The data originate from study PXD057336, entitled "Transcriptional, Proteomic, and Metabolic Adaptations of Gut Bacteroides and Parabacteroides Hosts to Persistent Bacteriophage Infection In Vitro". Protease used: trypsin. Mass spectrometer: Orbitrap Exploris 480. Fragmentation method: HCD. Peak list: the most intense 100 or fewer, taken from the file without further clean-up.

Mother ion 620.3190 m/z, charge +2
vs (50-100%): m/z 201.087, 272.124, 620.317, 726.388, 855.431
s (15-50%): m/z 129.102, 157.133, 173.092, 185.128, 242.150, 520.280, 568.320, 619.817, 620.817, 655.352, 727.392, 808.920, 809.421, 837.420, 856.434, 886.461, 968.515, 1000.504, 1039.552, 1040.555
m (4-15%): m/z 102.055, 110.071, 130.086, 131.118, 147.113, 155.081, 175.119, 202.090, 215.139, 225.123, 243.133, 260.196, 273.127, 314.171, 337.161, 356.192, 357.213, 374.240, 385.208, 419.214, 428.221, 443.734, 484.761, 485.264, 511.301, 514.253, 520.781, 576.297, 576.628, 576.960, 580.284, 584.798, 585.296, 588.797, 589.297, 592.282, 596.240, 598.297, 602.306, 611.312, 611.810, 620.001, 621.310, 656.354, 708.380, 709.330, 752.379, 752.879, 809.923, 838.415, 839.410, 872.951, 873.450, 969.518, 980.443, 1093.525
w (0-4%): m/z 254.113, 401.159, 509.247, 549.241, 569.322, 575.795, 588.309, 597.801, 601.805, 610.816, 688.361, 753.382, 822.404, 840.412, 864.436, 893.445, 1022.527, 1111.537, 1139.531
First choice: AEALEASGHNLK
Match confidence: near certain, 99%
Chemical formula: C52H86N16O19
Monoisotopic mass: 1238.6255 Da
Precursor mass error: -1.7 ppm
Backbone bonds with an ion: 11 of 11
Protein match: Adenylosuccinate synthetase (purA, A0A412Y5X7)
Residues: 83-94
Peptide ends: one end was not made by the enzyme
Assigned peaks: 102.055 imm(E); 110.071 imm(H); 129.102 y1-H2O; 130.086 y1-NH3; 147.113 y1; 157.133 internal AL-CO; 173.092 a2; 185.128 internal AL; 201.087 b2; 202.090 b2 isotope; 215.139 internal LE-CO; 225.123 internal LE-H2O; 243.133 internal LE; 254.113 b3-H2O; 260.196 y2; 272.124 b3; 273.127 b3 isotope; 314.171 internal EAL; 357.213 y3-NH3; 374.240 y3; 385.208 b4; 419.214 y8-H2O++; 428.221 y8++; 484.761 y9++; 485.264 y9++ isotope; 511.301 y4; 514.253 b5; 520.280 y10++; 520.781 y10++ isotope; 568.320 y5; 569.322 y5 isotope; 575.795 y11-H2O++; 576.297 y11-H2O++ isotope; 584.798 y11++; 585.296 y11++ isotope; 611.312 parent-H2O++; 611.810 parent-H2O++ isotope; 620.317 parent++; 620.817 parent++ isotope; 655.352 y6; 656.354 y6 isotope; 708.380 y7-H2O; 726.388 y7; 727.392 y7 isotope; 837.420 y8-H2O; 855.431 y8; 856.434 y8 isotope; 968.515 y9; 969.518 y9 isotope; 980.443 b10; 1022.527 y10-NH3; 1039.552 y10; 1040.555 y10 isotope; 1093.525 b11